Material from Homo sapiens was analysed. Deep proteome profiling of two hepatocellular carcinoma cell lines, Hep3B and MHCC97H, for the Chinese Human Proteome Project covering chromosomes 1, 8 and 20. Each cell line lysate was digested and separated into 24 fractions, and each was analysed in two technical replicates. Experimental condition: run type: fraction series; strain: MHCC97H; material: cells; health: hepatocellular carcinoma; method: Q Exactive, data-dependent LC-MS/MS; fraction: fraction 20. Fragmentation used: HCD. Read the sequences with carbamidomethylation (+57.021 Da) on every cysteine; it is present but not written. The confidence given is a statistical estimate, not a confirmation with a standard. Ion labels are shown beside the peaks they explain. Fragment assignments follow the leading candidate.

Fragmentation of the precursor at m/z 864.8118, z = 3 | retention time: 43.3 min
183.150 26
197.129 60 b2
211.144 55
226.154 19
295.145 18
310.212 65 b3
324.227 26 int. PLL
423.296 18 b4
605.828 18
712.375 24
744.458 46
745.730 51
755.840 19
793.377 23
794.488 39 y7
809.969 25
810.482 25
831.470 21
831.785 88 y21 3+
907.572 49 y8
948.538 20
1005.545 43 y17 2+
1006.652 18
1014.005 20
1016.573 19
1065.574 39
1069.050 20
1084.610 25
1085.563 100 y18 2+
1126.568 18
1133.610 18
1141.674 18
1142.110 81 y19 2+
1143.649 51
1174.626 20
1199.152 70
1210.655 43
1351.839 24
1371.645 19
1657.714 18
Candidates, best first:
1) VPLLCDFEPLHQHVLALHNLVK [probable, 90%]
Modified residues: only the fixed ones; Precursor mass error: +3.4 ppm; Backbone bonds with an ion: 7 of 21; Organism: Homo sapiens; Observed mass: 2591.414 Da